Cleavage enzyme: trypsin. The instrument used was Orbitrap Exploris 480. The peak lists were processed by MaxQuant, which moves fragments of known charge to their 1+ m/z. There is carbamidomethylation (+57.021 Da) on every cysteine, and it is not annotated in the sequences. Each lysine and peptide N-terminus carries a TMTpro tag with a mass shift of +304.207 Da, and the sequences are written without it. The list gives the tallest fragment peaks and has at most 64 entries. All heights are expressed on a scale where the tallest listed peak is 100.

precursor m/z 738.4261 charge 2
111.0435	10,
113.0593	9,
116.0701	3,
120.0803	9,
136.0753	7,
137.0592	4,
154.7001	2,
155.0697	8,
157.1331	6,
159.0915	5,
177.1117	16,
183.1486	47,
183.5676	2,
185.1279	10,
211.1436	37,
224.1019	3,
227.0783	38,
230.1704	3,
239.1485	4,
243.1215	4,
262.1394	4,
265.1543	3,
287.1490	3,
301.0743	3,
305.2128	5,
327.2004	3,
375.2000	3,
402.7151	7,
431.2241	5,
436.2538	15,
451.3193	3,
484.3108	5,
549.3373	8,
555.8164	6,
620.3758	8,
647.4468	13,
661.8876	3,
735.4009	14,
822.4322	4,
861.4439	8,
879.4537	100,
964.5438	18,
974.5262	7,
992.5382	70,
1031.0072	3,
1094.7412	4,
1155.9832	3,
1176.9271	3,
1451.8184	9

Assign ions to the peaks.
y5 = 484.3108 | b1 +M = 436.2538 | b2 +L = 549.3373 | b3 +A = 620.3758 | b4 +D = 735.4009 | b5 +S = 822.4322 | b6 +G = 879.4537 | b7 +L = 992.5382 | b6-H2O = 861.4439 | b7-H2O = 974.5262 | a7 = 964.5438 | internal LA-CO = 157.1331 | internal LP-CO = 183.1486 | internal LA = 185.1279 | internal LP = 211.1436 | whole tag = 305.2128

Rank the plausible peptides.
MLADSGLPIIAA, probability 99%

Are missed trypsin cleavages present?
Zero.

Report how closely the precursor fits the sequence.
Calculated m/z: 738.4268; error: -0.9 ppm.

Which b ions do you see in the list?
b1, b2, b3, b4, b5, b6 and b7.